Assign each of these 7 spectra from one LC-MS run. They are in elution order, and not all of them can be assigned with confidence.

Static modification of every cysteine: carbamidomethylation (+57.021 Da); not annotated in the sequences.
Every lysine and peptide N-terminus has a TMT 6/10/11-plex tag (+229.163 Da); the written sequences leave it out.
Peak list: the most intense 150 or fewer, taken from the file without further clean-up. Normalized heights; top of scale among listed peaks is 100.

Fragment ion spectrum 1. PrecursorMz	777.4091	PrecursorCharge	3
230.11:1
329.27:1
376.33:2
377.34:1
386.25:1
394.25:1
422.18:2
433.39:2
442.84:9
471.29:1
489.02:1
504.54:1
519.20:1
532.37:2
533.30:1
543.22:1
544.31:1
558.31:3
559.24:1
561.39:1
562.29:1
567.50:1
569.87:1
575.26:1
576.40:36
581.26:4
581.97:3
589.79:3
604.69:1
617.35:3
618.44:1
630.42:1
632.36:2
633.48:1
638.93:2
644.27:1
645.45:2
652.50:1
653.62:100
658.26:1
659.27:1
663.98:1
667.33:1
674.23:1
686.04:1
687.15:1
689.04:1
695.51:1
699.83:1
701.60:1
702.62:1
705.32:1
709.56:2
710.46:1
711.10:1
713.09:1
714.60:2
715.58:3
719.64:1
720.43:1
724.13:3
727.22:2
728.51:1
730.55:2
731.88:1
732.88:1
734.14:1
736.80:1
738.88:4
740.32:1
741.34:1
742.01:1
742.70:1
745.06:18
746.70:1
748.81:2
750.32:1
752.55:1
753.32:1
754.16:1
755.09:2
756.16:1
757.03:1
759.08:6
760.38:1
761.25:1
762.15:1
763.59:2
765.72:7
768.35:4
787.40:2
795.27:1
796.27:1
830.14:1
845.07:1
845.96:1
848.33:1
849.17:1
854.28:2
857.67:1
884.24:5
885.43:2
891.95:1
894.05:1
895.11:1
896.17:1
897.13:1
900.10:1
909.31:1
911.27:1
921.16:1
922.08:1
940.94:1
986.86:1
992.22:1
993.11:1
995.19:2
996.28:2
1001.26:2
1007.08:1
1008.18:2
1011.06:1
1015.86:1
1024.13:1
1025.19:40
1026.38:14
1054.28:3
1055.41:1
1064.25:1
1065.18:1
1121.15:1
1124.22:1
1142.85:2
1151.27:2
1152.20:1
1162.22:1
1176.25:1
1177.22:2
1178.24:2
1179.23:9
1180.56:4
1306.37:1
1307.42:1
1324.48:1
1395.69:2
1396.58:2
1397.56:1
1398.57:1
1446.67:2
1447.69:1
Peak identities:
- y4, 617.35
- y7, 884.24
- y7++, 442.84
- y9, 1054.28
- y10, 1151.27
- y10++, 576.40
- y12++, 653.62
- y14++, 738.88
- b9, 1025.19
- b11, 1179.23
- b12++, 638.93
- b9-NH3, 1008.18
- b11-H2O++, 581.26
- y4 iso1, 618.44
- y7 iso1, 885.43
- b9 iso1, 1026.38
- y9 iso1, 1055.41
- y10 iso1, 1152.20
Sequence: VGPP[Oxidation]GSNGNPGPP[Oxidation]GPP[Oxidation]GPSGK
Match probability: 65%

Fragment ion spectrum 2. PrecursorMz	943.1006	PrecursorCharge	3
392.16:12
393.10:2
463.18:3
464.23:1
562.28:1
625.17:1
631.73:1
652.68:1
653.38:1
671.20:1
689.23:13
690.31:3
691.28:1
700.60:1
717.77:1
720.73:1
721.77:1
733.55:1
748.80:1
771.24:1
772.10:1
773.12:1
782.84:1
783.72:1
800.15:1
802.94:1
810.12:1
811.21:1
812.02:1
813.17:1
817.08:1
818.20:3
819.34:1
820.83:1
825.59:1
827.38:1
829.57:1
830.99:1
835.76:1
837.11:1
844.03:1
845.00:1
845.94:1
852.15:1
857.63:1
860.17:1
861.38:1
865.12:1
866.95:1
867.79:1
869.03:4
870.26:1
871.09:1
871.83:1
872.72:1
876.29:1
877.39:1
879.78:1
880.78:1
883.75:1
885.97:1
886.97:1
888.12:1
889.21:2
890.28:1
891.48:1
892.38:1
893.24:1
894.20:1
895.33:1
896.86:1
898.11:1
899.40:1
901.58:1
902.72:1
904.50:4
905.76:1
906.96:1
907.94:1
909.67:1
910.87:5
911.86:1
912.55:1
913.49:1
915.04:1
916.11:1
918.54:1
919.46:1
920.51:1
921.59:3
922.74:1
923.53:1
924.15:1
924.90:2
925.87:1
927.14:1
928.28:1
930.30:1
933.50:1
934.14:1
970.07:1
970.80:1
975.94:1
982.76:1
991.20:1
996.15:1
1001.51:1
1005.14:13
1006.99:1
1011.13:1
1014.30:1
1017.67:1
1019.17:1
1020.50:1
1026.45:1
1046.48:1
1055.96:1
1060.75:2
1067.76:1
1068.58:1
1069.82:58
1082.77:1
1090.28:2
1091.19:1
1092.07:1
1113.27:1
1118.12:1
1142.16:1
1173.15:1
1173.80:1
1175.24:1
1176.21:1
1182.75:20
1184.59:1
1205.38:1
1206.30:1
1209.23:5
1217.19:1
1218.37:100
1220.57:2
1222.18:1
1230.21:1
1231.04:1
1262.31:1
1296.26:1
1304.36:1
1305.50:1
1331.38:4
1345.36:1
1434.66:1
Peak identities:
- y3, 392.16
- y4, 463.18
- y6, 689.23
- y7, 818.20
- y13++, 869.03
- y14++, 904.50
- b16++, 1069.82
- b18++, 1182.75
- b19++, 1218.37
- b21++, 1331.38
- b19-H2O++, 1209.23
- b15++ or y16++, 1005.14
- y3 iso1, 393.10
- y4 iso1, 464.23
- y6 iso1, 690.31
- y7 iso1, 819.34
Sequence: LNEGSSAMAN[Deamidated]GMEEKEPEAPEM[Oxidation] with an M+1 precursor
Match probability: 60%
Alternatives: LN[Deamidated]EGSSAMANGMEEKEPEAPEM[Oxidation] with an M+1 precursor (confidence 5%)

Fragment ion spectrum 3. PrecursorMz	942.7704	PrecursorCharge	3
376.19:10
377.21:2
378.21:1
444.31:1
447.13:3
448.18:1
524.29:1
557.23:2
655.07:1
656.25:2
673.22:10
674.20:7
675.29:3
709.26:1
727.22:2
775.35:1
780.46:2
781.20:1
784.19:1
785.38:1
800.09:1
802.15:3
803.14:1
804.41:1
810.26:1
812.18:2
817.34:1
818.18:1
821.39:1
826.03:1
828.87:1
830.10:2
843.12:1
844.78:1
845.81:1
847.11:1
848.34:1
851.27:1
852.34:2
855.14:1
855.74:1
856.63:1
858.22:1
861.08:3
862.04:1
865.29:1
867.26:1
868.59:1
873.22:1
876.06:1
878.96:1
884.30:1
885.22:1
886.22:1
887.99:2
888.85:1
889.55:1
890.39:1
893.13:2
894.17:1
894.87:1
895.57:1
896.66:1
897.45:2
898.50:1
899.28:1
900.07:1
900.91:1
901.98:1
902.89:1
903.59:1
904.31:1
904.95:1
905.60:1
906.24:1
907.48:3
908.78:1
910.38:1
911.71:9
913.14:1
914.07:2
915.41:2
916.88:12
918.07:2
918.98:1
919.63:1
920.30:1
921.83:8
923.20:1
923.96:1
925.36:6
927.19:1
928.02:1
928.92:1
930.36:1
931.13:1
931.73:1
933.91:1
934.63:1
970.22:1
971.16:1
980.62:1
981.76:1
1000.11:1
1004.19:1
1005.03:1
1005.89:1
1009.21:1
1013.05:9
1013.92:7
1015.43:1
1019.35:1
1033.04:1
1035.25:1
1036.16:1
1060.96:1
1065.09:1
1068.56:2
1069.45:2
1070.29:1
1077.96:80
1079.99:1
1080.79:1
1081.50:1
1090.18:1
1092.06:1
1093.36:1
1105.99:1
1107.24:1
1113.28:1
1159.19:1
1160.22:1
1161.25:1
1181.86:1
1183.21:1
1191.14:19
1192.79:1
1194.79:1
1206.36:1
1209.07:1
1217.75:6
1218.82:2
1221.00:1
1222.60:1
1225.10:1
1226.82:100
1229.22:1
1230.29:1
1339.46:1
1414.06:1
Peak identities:
- y3, 376.19
- y4, 447.13
- y6, 673.22
- y7, 802.15
- y13++, 861.08
- b15++, 1013.05
- b16++, 1077.96
- y3 iso1, 377.21
- y4 iso1, 448.18
- y7 iso1, 803.14
Sequence: LNEGSSAM[Oxidation]AN[Deamidated]GMEEKEPEAPEM
Match probability: 30%
Alternatives: LNEGSSAMAN[Deamidated]GM[Oxidation]EEKEPEAPEM (confidence 25%)

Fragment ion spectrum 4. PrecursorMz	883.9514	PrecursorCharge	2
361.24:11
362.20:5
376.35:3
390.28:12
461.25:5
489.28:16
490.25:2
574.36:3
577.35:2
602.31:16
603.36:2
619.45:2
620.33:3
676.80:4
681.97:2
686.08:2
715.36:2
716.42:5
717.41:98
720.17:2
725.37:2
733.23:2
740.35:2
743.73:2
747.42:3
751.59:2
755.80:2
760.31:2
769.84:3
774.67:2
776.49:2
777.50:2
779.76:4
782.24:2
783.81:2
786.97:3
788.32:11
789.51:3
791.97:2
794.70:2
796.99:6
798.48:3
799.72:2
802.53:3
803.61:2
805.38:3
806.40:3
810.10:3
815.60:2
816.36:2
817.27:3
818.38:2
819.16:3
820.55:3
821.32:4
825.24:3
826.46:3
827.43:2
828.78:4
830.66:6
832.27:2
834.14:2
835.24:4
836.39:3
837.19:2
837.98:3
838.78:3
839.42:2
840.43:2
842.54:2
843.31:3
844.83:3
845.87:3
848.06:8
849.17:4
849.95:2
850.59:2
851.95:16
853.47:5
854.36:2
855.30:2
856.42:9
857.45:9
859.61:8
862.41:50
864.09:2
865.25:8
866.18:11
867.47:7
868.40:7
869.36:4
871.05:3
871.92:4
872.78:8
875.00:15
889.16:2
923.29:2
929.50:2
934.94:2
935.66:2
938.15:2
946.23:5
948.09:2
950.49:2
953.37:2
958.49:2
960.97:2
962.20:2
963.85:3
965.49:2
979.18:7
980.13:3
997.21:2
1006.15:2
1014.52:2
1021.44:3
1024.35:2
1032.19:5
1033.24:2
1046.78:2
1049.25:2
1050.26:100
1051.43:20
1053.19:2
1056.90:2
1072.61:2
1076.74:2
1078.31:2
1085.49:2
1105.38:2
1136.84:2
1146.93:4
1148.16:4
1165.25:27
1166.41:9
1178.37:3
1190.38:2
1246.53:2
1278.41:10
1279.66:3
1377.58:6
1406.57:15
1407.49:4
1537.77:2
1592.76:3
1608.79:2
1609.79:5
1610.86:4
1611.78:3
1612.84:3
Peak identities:
- y3, 361.24
- y5, 577.35
- y7, 821.32
- y10, 1050.26
- y11, 1165.25
- y12, 1278.41
- y13, 1377.58
- b1, 390.28
- b2, 489.28
- b3, 602.31
- b4, 717.41
- b5, 788.32
- b9, 1190.38
- b11, 1406.57
- b13, 1592.76
- a2, 461.25
- a5, 760.31
- prec-H2O++, 875.00
- b3 iso1, 603.36
- b5 iso1, 789.51
- y10 iso1, 1051.43
- y11 iso1, 1166.41
- b11 iso1, 1407.49
Sequence: CVIN[Deamidated]ATGPFTDSVR
Match probability: 98%
Chemical formula: C73[13C]4H124N19[15N]O25S
Source protein: Glycerol-3-phosphate dehydrogenase, mitochondrial (GPD2, P43304)

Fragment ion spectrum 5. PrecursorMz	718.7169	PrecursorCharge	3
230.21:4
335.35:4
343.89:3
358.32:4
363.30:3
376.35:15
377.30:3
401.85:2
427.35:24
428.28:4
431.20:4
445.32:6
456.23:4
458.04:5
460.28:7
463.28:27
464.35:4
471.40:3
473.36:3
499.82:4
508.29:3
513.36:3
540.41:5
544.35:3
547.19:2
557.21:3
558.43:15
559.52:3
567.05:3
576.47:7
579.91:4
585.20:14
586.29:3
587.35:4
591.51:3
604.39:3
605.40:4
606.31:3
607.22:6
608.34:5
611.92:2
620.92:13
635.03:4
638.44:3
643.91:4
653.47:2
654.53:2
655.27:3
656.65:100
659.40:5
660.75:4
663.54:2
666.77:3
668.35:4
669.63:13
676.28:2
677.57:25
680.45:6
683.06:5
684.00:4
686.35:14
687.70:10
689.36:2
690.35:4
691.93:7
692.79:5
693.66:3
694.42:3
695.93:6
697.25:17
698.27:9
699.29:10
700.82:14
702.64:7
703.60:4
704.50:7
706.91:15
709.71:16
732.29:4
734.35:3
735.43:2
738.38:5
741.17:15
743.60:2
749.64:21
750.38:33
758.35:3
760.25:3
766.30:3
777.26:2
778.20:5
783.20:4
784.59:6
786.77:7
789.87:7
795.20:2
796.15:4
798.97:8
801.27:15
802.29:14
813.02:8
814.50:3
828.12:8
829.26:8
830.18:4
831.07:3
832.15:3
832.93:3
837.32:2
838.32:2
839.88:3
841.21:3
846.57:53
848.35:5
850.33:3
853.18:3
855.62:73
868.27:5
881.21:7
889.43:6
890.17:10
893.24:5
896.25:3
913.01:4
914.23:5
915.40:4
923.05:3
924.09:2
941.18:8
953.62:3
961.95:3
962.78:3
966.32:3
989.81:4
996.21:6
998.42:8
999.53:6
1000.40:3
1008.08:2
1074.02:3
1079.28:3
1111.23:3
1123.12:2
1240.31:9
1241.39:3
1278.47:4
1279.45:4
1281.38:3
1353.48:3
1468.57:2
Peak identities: none
Sequence: no reliable match

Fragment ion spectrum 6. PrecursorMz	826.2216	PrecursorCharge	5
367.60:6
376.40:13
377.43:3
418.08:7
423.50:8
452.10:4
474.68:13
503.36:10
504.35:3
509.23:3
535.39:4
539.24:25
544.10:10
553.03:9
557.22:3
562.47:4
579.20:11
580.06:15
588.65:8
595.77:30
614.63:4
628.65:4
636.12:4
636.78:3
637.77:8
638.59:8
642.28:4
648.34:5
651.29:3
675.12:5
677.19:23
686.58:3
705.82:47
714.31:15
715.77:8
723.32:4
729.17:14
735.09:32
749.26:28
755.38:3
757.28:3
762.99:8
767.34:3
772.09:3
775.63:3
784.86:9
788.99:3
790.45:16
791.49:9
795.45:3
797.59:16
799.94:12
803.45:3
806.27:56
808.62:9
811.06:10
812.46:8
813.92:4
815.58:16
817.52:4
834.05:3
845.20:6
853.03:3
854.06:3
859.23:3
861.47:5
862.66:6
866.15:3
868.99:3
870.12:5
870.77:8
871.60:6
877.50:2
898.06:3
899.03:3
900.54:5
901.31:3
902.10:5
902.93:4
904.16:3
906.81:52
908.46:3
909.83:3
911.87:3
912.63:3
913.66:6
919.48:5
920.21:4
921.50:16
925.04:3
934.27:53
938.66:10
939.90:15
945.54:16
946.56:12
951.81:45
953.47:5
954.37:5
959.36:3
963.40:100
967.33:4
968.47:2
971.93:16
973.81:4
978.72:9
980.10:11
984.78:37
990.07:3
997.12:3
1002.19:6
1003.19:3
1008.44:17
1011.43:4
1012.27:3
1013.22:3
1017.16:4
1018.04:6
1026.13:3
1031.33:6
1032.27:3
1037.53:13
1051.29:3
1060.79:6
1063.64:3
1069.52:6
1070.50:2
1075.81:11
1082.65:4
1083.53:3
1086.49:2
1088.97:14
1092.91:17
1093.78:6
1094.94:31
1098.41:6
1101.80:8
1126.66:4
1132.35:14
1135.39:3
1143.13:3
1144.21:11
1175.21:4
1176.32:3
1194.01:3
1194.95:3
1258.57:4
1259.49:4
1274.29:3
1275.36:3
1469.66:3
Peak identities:
- y1, 376.40
- y4++, 474.68
- y7++, 677.19
- y8++, 705.82
- y9++, 749.26
- y10++, 806.27
- y15++, 1101.80
- y15+++, 735.09
- y20+++, 951.81
- y21+++, 984.78
- y22+++, 1008.44
- y23+++, 1037.53
- y24+++, 1075.81
- y25+++, 1094.94
- b3, 503.36
- b5, 714.31
- b16++, 963.40
- b18++ or y15-H2O++, 1092.91
- y1 iso1, 377.43
- b3 iso1, 504.35
Sequence: TGDPNMGDSAVPTHWEPYTTENSGYLEITKK with an M+1 precursor
Match probability: 90%
Alternatives: TGDPNMGDSAVPTHWEPYTTEN[Deamidated]SGYLEITKK (confidence 10%)
Chemical formula: C174[13C]12H284N41[15N]3O59S
Source protein: Bile salt-activated lipase (CEL, P19835)

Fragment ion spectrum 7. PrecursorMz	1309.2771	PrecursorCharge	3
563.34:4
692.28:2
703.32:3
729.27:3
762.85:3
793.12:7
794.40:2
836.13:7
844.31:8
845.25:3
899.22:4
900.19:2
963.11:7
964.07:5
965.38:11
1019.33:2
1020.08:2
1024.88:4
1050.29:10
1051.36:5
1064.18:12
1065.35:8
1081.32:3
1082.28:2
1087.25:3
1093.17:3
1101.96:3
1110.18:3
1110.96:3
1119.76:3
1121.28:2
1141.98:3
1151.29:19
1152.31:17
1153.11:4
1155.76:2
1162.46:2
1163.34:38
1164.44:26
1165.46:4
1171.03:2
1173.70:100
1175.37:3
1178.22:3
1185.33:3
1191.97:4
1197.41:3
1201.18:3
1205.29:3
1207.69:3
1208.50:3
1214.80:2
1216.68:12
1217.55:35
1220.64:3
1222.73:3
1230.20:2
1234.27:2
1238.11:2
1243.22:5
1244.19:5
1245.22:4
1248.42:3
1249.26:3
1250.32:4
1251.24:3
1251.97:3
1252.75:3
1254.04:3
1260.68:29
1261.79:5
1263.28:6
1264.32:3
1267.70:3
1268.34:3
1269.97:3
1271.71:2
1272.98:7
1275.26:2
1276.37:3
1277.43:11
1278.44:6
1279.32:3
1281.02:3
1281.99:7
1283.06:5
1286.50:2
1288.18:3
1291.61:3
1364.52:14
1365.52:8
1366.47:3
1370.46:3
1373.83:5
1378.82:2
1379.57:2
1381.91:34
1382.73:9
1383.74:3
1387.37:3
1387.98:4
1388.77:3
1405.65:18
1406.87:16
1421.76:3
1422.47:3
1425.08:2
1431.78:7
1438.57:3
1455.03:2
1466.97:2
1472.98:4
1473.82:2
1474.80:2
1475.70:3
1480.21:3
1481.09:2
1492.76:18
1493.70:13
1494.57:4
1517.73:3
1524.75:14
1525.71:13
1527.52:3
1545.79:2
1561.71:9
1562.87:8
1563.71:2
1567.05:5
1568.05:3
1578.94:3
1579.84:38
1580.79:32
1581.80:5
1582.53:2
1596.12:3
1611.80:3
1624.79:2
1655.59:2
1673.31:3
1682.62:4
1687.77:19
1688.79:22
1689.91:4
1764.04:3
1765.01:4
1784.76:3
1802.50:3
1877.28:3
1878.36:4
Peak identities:
- y5, 692.28
- y9, 1050.29
- y10, 1151.29
- y13, 1364.52
- y14, 1524.75
- y15, 1687.77
- y15++, 844.31
- y21++, 1173.70
- y22++, 1217.55
- y25++, 1381.91
- b6, 965.38
- b7, 1064.18
- b8, 1163.34
- b9, 1277.43
- b10, 1405.65
- b11, 1492.76
- b12, 1579.84
- b12-H2O, 1561.71
- y23++ or b9-NH3, 1260.68
- y9 iso1, 1051.36
- b7 iso1, 1065.35
- b8 iso1, 1164.44
- b9 iso1, 1278.44
- y13 iso1, 1365.52
- b11 iso1, 1493.70
- y14 iso1, 1525.71
- b12-H2O iso1, 1562.87
- b12 iso1, 1580.79
- y15 iso1, 1688.79
Sequence: QLSYDEVVNQSSPSN[Deamidated]CTVYCGGVTSGLTEQLM[Oxidation]R
Match probability: 30%
Alternatives: QLSYDEVVN[Deamidated]QSSPSNCTVYCGGVTSGLTEQLM[Oxidation]R (confidence 10%)

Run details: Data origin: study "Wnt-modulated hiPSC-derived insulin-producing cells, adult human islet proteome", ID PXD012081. Derived from Homo sapiens. Digestion: trypsin. Note that the data were acquired on Orbitrap Fusion with CID fragmentation. Fragments were measured at unit resolution, so match them within 0.5 m/z.